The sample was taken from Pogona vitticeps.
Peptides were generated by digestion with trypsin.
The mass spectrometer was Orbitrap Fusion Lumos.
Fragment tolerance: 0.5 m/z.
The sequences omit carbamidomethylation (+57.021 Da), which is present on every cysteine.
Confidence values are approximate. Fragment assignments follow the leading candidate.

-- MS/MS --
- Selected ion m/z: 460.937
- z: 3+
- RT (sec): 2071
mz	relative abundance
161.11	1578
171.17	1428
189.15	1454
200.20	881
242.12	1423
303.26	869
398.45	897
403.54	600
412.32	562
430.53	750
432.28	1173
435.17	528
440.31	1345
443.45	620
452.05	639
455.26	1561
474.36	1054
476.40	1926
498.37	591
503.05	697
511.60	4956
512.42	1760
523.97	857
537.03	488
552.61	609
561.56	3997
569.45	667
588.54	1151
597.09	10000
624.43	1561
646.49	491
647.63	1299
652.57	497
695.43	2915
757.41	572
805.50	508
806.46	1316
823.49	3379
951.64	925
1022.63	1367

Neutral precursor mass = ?
First m/z − 1.00728, then × 3: 1379.789 Da.

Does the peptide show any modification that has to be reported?
No.

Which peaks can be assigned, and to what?
303.26 [y3] | 440.31 [y4] | 624.43 [y6] | 695.43 [y7] | 823.49 [y8] | 951.64 [y9] | 476.40 [y9++] | 1022.63 [y10] | 511.60 [y10++] | 561.56 [y11++] | 597.09 [y12++] | 398.45 [y12+++] | 647.63 [y13++] | 432.28 [y13+++] | 189.15 [b2] | 757.41 [b8] | 806.46 [y8-NH3] | 171.17 [b2-H2O] | 242.12 [b3-H2O] | 161.11 [a2] | 455.26 [parent-H2O+++]

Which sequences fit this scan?
STAVAKQALAHGVK
Posterior probability: 99%

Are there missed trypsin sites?
1; cleavage was missed after K6.

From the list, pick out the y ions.
y3, y4, y6, y7, y8, y9, y10, y11, y12 and y13.